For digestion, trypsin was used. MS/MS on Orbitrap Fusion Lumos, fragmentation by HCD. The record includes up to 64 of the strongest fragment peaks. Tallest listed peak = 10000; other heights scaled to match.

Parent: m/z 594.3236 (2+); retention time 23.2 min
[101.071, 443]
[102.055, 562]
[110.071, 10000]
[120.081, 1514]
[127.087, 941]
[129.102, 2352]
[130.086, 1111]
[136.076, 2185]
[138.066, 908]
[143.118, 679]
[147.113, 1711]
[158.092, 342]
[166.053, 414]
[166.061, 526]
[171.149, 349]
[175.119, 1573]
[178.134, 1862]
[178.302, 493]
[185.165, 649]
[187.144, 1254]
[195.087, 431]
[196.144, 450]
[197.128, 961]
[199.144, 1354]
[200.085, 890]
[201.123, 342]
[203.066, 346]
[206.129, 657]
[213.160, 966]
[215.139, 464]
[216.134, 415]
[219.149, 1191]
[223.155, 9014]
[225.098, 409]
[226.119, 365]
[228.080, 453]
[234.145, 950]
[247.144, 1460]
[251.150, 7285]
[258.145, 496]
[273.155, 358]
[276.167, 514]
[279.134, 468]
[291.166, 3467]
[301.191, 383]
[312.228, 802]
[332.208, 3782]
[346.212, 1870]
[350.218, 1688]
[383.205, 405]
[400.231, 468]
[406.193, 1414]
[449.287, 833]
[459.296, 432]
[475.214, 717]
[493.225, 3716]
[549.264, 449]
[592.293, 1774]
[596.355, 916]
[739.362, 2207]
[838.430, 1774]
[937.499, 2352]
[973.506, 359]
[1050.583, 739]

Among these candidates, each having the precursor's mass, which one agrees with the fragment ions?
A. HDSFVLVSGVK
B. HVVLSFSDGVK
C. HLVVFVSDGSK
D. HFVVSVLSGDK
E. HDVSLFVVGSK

The answer is C, HLVVFVSDGSK.

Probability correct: 99%
Marked peaks:
110.071,H immonium
120.081,F immonium
129.102,y1-H2O
130.086,y1-NH3
147.113,y1
171.149,int. VV-CO
185.165,int. LV-CO
199.144,int. VV
203.066,int. SD
213.160,int. LV
216.134,y2-H2O
219.149,int. VF-CO
223.155,a2
234.145,y2
247.144,int. VF
251.150,b2
273.155,y3-H2O
291.166,y3
312.228,int. LVV
332.208,b3-H2O
346.212,int. VVF
350.218,b3
406.193,y4
449.287,b4
459.296,int. LVVF
475.214,y5-H2O
493.225,y5
592.293,y6
596.355,b5
739.362,y7
838.430,y8
937.499,y9
1050.583,y10